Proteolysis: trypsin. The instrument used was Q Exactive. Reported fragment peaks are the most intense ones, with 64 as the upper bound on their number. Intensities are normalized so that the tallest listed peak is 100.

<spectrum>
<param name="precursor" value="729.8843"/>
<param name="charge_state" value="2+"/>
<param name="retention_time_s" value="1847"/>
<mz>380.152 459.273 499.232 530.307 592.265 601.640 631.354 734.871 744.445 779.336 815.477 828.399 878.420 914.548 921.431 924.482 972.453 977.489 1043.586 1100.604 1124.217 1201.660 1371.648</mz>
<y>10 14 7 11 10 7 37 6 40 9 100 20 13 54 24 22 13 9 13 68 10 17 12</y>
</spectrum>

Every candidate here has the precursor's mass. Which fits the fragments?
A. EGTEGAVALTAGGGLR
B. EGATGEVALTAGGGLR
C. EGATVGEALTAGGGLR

Option B.

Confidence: 99%
What each peak is: y5 (459.273) | y6 (530.307) | y7 (631.354) | y8 (744.445) | y9 (815.477) | b9 (828.399) | y10 (914.548) | y11 (1043.586) | y12 (1100.604) | y13 (1201.660)